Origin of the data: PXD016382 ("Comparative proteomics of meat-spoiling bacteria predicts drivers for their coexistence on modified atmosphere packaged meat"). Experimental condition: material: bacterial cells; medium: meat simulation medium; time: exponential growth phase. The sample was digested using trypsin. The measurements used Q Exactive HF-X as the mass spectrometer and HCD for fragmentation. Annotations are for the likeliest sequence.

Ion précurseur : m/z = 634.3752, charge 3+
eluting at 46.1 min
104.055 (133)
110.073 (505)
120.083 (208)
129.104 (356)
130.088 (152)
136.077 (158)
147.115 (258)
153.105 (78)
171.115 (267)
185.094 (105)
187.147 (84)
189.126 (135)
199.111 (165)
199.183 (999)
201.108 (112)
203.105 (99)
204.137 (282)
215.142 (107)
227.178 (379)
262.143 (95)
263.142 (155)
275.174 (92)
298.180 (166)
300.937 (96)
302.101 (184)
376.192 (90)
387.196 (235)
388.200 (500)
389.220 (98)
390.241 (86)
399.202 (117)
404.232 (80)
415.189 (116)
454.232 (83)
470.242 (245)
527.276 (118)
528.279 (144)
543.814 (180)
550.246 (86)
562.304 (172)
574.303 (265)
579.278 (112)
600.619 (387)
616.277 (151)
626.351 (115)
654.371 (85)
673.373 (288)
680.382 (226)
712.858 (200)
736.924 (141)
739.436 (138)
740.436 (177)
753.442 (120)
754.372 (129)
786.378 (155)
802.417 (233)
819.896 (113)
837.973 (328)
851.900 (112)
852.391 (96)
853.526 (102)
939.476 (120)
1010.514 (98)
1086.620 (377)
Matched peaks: 147.115 y(1); 262.143 y(2); 399.202 y(3); 654.371 y(6); 753.442 y(7); 1086.620 y(10); 543.814 y(10)++; 680.382 y(13)++; 736.924 y(14)++; 837.973 y(16)++; 227.178 b(2); 129.104 y(1)-H2O; 130.088 y(1)-NH3; 199.183 a(2); 110.073 imm. H
Proposed sequence: IITTLTTAPHVVAALHDK (prob. 90%)
Modifications: none
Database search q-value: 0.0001
Observed mass: 1900.104 Da
Stretches of unproven order: T6-A8, P9-V11, A13-L15